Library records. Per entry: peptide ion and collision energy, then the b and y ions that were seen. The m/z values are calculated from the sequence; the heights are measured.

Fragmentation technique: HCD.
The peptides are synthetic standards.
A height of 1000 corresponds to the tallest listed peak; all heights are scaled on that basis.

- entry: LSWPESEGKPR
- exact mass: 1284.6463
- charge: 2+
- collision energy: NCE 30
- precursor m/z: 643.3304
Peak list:
175.1190 : 230 "y1"
201.1234 : 40 "b2"
272.1717 : 80 "y2"
387.2027 : 140 "b3"
401.7063 : 10 "y7²⁺"
450.2327 : 640 "y8²⁺"
457.2881 : 70 "y4"
543.2723 : 400 "y9²⁺"
586.3307 : 30 "y5"
586.7884 : 80 "y10²⁺"
673.3628 : 130 "y6"
700.3301 : 380 "b6"
802.4053 : 90 "y7"
899.4581 : 1000 "y8"
1085.5375 : 50 "y9"
1172.5695 : 20 "y10"

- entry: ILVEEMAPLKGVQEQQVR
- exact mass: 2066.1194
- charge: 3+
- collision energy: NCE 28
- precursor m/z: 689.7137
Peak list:
175.1190 : 80 "y1"
227.1754 : 610 "b2"
326.2438 : 100 "b3"
394.2065 : 10 "y6²⁺"
402.2459 : 10 "y3"
455.2864 : 50 "b4"
530.3045 : 40 "y4"
536.2989 : 70 "y9²⁺"
641.3673 : 510 "y11²⁺"
659.3471 : 70 "y5"
676.8859 : 360 "y12²⁺"
715.3695 : 10 "b6"
742.4061 : 310 "y13²⁺"
786.4066 : 20 "b7"
787.4057 : 100 "y6"
806.9274 : 480 "y14²⁺"
871.4487 : 690 "y15²⁺"
920.9829 : 1000 "y16²⁺"
943.4955 : 180 "y8"
977.5250 : 180 "y17²⁺"
1071.5906 : 50 "y9"
1281.7274 : 90 "y11"

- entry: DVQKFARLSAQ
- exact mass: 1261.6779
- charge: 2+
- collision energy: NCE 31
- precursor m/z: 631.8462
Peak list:
147.0764 : 330 "y1"
215.1026 : 300 "b2"
218.1135 : 130 "y2"
305.1456 : 30 "y3"
343.1612 : 210 "b3"
418.2296 : 40 "y4"
423.2350 : 30 "b7²⁺"
460.7693 : 190 "y8²⁺"
471.2562 : 40 "b4"
523.2931 : 80 "b9²⁺"
524.7985 : 250 "y9²⁺"
558.8116 : 100 "b10²⁺"
574.3307 : 300 "y5"
618.3246 : 90 "b5"
645.3679 : 400 "y6"
689.3617 : 240 "b6"
792.4363 : 1000 "y7"
845.4628 : 50 "b7"
920.5312 : 580 "y8"
958.5469 : 30 "b8"
1045.5789 : 50 "b9"
1048.5898 : 190 "y9"
1116.6160 : 100 "b10"

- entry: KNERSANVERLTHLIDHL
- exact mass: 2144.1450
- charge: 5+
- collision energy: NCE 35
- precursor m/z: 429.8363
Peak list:
132.1019 : 550 "y1"
269.1608 : 920 "y2"
305.6816 : 90 "y5²⁺"
308.1641 : 10 "b5²⁺"
343.6826 : 20 "b6²⁺"
372.1878 : 20 "b3"
374.2110 : 90 "y6²⁺"
384.1878 : 830 "y3"
395.5425 : 50 "b10³⁺"
400.7041 : 70 "b7²⁺"
424.7349 : 30 "y7²⁺"
450.2383 : 40 "b8²⁺"
466.9198 : 90 "b12³⁺"
481.2769 : 50 "y8²⁺"
487.2720 : 40 "y12³⁺"
497.2718 : 1000 "y4"
512.6061 : 180 "b13³⁺"
528.2889 : 20 "b4"
539.9617 : 40 "y14³⁺"
550.3008 : 50 "b14³⁺"
592.8102 : 100 "b10²⁺"
610.3559 : 410 "y5"
615.3209 : 80 "b5"
623.8488 : 60 "y10²⁺"
626.3378 : 150 "b16³⁺"
635.0096 : 40 "y16³⁺"
649.3522 : 60 "b11²⁺"
699.8760 : 230 "b12²⁺"
730.4044 : 40 "y12²⁺"
768.4055 : 290 "b13²⁺"
800.4009 : 40 "b7"
809.4390 : 30 "y14²⁺"
824.9475 : 40 "b14²⁺"

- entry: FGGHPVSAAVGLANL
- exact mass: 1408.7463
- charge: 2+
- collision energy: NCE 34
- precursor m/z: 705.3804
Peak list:
132.1019 : 70 "y1"
246.1448 : 290 "y2"
317.1819 : 60 "y3"
377.1876 : 30 "b8²⁺"
399.1775 : 300 "b4"
412.7061 : 110 "b9²⁺"
462.2403 : 60 "b10²⁺"
490.7511 : 170 "b11²⁺"
496.2303 : 40 "b5"
547.2931 : 20 "b12²⁺"
595.2987 : 170 "b6"
682.3307 : 70 "b7"
753.3679 : 220 "b8"
824.4050 : 630 "b9"
923.4734 : 280 "b10"
980.4948 : 1000 "b11"
1093.5789 : 150 "b12"
1164.6160 : 90 "b13"